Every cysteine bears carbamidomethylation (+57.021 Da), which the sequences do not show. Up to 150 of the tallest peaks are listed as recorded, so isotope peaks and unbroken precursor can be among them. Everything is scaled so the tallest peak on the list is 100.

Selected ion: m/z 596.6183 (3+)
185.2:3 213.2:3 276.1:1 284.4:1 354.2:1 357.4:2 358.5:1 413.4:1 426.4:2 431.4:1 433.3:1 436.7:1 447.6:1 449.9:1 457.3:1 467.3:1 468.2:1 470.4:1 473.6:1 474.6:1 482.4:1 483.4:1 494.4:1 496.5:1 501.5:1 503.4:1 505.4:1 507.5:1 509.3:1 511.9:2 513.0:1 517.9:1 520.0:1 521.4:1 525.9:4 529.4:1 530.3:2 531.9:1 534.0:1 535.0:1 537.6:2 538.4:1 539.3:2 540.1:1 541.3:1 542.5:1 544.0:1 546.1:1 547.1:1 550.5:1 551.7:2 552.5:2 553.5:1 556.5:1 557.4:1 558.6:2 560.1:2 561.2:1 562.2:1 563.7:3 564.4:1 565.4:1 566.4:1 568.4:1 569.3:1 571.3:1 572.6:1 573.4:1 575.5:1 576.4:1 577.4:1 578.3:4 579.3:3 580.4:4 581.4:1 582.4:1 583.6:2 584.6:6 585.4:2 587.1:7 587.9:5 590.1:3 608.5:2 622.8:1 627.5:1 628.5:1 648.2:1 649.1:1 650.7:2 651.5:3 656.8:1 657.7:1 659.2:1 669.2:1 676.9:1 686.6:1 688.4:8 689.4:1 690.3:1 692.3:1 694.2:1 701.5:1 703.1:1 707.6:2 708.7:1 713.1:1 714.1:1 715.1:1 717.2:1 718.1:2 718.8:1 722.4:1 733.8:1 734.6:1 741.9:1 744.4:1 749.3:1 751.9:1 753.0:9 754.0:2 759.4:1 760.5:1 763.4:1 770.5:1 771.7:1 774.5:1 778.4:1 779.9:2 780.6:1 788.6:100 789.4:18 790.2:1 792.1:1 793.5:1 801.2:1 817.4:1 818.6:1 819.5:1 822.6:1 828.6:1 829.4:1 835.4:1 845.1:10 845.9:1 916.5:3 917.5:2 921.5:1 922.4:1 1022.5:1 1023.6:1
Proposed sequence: VLAECLTECHQNSVK (confident)
Formula: C73H122N22O26S2
Mass error: -0.6 ppm
Matched intensity: 44%
Bonds covered: 6 of 14
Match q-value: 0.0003
Measured neutral mass: 1786.833 Da
Residues the ladder does not order: C5-L6, T7-E8, C9-K15
Fragment annotation: a2+ = 185.2; b2+ = 213.2; y9++ = 551.7; y14+++ = 563.7; y11++ = 688.4; y12++ = 753.0; y13++ = 788.6; y14++ = 845.1; b8+ = 916.5; b8+ isotope = 917.5

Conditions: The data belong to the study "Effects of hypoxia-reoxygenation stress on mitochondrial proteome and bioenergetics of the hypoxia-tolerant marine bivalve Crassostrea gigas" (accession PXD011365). The sample was obtained from Magallana gigas. Conditions of this sample: material: gill mitochondria; extract: phosphoprotein-enriched mitochondrial proteins. Proteins were digested with trypsin. Low-resolution MS/MS; allow 0.5 m/z on fragment masses.